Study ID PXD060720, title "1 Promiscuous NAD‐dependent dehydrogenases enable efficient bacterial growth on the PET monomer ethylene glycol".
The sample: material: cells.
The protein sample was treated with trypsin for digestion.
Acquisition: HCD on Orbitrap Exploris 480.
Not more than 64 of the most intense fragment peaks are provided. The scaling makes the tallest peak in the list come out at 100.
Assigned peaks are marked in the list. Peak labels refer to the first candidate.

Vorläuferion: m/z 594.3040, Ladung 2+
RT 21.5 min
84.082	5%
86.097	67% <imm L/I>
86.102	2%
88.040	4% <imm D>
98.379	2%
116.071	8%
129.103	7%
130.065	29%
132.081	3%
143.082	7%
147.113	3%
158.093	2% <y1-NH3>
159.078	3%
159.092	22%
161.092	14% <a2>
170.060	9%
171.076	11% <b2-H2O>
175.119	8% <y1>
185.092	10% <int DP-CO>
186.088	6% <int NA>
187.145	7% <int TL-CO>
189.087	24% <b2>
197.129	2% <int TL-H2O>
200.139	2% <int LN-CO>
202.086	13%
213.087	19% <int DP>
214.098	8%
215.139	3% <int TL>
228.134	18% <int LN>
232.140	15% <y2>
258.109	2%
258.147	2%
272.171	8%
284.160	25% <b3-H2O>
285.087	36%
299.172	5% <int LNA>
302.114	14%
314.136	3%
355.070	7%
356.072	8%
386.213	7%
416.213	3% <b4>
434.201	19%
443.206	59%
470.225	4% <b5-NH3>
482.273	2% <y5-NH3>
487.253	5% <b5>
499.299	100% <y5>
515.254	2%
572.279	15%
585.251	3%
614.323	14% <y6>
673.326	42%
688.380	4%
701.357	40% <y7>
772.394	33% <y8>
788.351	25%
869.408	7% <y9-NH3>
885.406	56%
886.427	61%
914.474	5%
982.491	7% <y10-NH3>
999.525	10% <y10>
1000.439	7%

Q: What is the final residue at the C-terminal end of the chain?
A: Arginine, R.

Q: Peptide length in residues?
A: It contains 12 residues.

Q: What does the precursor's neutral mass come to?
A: 1186.593 Da, which is the difference m/z − 1.00728 multiplied by 2.

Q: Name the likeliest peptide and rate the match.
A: STLNASDPAVGR (0.99)
Probably co-isolated: WDPDTGENPR, 2+, precursor 593.76. Ions: 272.171 [y2]; 302.114 [b2]; 386.213 [y3]; 515.254 [y4]; 572.279 [y5]; 673.326 [y6]; 788.351 [y7]; 885.406 [y8]